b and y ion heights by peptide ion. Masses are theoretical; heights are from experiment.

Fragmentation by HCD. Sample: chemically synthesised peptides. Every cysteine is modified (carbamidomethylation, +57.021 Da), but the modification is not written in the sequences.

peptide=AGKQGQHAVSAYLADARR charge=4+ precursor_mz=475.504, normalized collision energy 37
129.066 / 1400 (b2)
175.119 / 4900 (y1)
201.632 / 10000 (y3^2)
257.161 / 500 (b3)
259.146 / 500 (y4^2)
294.664 / 600 (y5^2)
331.220 / 200 (y2)
351.206 / 1000 (y6^2)
354.183 / 2000 (b7^2)
385.219 / 1500 (b4)
389.701 / 1100 (b8^2)
402.257 / 2500 (y3)
432.738 / 1200 (y7^2)
437.898 / 100 (b13^3)
439.236 / 300 (b9^2)
442.241 / 400 (b5)
443.906 / 1899 (y12^3)
468.257 / 1500 (y8^2)
482.752 / 400 (b10^2)
499.920 / 200 (b15^3)
505.599 / 700 (y14^3)
511.773 / 7402 (y9^2)
517.284 / 700 (y4)
518.270 / 600 (b11^2)
548.285 / 500 (y15^3)
561.307 / 7798 (y10^2)
570.299 / 1300 (b6)
588.321 / 1500 (y5)
590.983 / 200 (y16^3)
596.825 / 7798 (y11^2)
599.802 / 100 (b12^2)
609.991 / 500 (y17^3)
656.344 / 200 (b13^2)
665.355 / 2400 (y12^2)
701.405 / 500 (y6)
707.358 / 700 (b7)
729.384 / 400 (y13^2)
749.376 / 300 (b15^2)
757.895 / 1600 (y14^2)
778.395 / 200 (b8)
821.924 / 400 (y15^2)
864.469 / 200 (y7)
877.464 / 100 (b9)
964.496 / 200 (b10)
1022.538 / 200 (y9)
1035.533 / 200 (b11)

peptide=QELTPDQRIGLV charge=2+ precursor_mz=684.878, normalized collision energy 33
118.086 / 200 (y1)
231.170 / 200 (y2)
258.108 / 2400 (b2)
371.193 / 1100 (b3)
449.261 / 1400 (y8^2)
472.240 / 400 (b4)
499.785 / 200 (y9^2)
557.377 / 400 (y5)
626.338 / 300 (b11^2)
685.436 / 6201 (y6)
800.462 / 800 (y7)
897.515 / 10000 (y8)
998.563 / 2700 (y9)
1111.647 / 2700 (y10)

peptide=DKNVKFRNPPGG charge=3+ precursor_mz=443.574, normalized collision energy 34
133.061 / 1899 (y2)
230.114 / 5698 (y3)
244.129 / 2800 (b2)
293.171 / 200 (b5^2)
327.166 / 5498 (y4)
358.172 / 1100 (b3)
436.741 / 1700 (y8^2)
441.209 / 400 (y5)
444.756 / 1400 (b7^2)
457.241 / 1200 (b4)
486.275 / 800 (y9^2)
501.778 / 10000 (b8^2)
543.296 / 2700 (y10^2)
550.304 / 4099 (b9^2)
585.336 / 300 (b5)
597.310 / 1200 (y6)
598.830 / 500 (b10^2)
607.344 / 1500 (y11^2)
627.341 / 500 (b11^2)
744.379 / 3501 (y7)
872.474 / 1200 (y8)
1002.548 / 400 (b8)

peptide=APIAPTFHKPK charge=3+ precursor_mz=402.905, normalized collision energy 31
147.113 / 800 (y1)
169.097 / 2300 (b2)
244.166 / 3899 (y2)
255.163 / 900 (y4^2)
282.181 / 2400 (b3)
328.698 / 400 (y5^2)
353.218 / 400 (b4)
372.261 / 1801 (y3)
379.221 / 3799 (y6^2)
427.748 / 10000 (y7^2)
463.266 / 4900 (y8^2)
509.319 / 1899 (y4)
519.808 / 800 (y9^2)
656.388 / 2000 (y5)
757.436 / 2300 (y6)
854.488 / 2900 (y7)
925.525 / 1000 (y8)

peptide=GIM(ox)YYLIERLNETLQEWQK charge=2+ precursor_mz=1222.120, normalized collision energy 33
147.113 / 1071 (y1)
171.113 / 714 (b2)
275.171 / 5000 (y2)
318.148 / 5000 (b3)
461.251 / 10000 (y3)
481.212 / 2142 (b4)
590.293 / 5356 (y4)
644.275 / 1428 (b5)
718.352 / 3928 (y5)
757.359 / 2856 (b6)
831.436 / 2142 (y6)
932.484 / 3215 (y7)
991.998 / 714 (b16^2)
1061.526 / 714 (y8)
1137.067 / 714 (y17^2)
1155.587 / 714 (b9)
1382.714 / 1071 (b11)
1444.754 / 714 (y11)
1511.756 / 1071 (b12)
1573.797 / 1071 (y12)

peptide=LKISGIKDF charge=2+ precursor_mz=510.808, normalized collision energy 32
166.086 / 3201 (y1)
242.186 / 6201 (b2)
281.113 / 1700 (y2)
355.270 / 3000 (b3)
409.208 / 6001 (y3)
428.269 / 500 (b8^2)
442.302 / 400 (b4)
454.266 / 3999 (y8^2)
499.324 / 1400 (b5)
522.292 / 700 (y4)
579.314 / 1801 (y5)
612.408 / 800 (b6)
666.346 / 7202 (y6)
740.503 / 400 (b7)
779.430 / 10000 (y7)
855.530 / 300 (b8)
907.525 / 900 (y8)

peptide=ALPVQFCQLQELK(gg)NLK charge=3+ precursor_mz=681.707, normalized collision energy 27
147.113 / 1633 (y1)
185.128 / 2755 (b2)
260.197 / 714 (y2)
282.181 / 510 (b3)
374.240 / 2040 (y3)
381.250 / 1837 (b4)
493.785 / 510 (y7^2)
550.327 / 510 (y8^2)
616.378 / 2653 (y4)
694.372 / 1020 (y10^2)
729.462 / 2347 (y5)
767.906 / 1633 (y11^2)
831.935 / 2040 (y12^2)
858.504 / 4898 (y6)
881.469 / 1020 (y13^2)
929.996 / 10000 (y14^2)
986.563 / 4387 (y7)
1099.647 / 1327 (y8)
1227.706 / 714 (y9)
1387.736 / 714 (y10)
1534.805 / 408 (y11)

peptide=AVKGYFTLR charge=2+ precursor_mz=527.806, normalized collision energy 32
171.113 / 600 (b2)
175.119 / 1000 (y1)
288.203 / 100 (y2)
356.229 / 300 (b4)
389.251 / 300 (y3)
442.753 / 5098 (y7^2)
492.287 / 500 (y8^2)
519.293 / 400 (b5)
536.319 / 1100 (y4)
699.382 / 1500 (y5)
756.404 / 10000 (y6)
884.499 / 4099 (y7)

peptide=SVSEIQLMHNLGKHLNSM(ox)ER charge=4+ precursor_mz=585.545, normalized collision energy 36
175.119 / 4246 (y1)
187.108 / 10000 (b2)
274.140 / 959 (b3)
304.162 / 822 (y2)
451.711 / 4932 (y7^2)
484.577 / 548 (y12^3)
515.759 / 548 (y8^2)
538.229 / 1370 (y4)
544.269 / 1233 (y9^2)
565.952 / 411 (y14^3)
600.811 / 548 (y10^2)
601.317 / 411 (b16^3)
608.638 / 685 (y15^3)
646.333 / 1506 (y16^3)
652.272 / 4658 (y5)
657.833 / 3289 (y11^2)
718.358 / 1918 (y18^3)
722.354 / 548 (b19^3)
726.362 / 5889 (y12^2)
751.381 / 1233 (y19^3)
765.356 / 5068 (y6)
791.883 / 3835 (y13^2)
848.424 / 4932 (y14^2)
902.415 / 4521 (y7)
912.454 / 1644 (y15^2)
968.996 / 959 (y16^2)
1025.508 / 685 (b9)
1030.510 / 411 (y8)
1087.531 / 1918 (y9)
1200.615 / 959 (y10)
1314.658 / 685 (y11)

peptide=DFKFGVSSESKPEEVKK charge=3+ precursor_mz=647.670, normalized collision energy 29
147.113 / 2600 (y1)
263.103 / 700 (b2)
275.208 / 1200 (y2)
365.211 / 800 (y6^2)
374.276 / 800 (y3)
391.198 / 1100 (b3)
429.258 / 200 (y7^2)
472.774 / 900 (y8^2)
503.319 / 200 (y4)
538.266 / 1600 (b4)
542.751 / 200 (b10^2)
580.812 / 700 (y10^2)
595.287 / 400 (b5)
624.328 / 1600 (y11^2)
632.361 / 400 (y5)
673.862 / 700 (y12^2)
694.356 / 1000 (b6)
702.372 / 5498 (y13^2)
729.414 / 6099 (y6)
775.907 / 10000 (y14^2)
781.388 / 400 (b7)
784.367 / 400 (b14^2)
833.902 / 700 (b15^2)
839.954 / 2700 (y15^2)
857.509 / 400 (y7)
868.420 / 300 (b8)
897.949 / 900 (b16^2)
944.541 / 700 (y8)
997.463 / 500 (b9)
1073.584 / 400 (y9)
1084.495 / 600 (b10)
1160.616 / 300 (y10)
1247.648 / 300 (y11)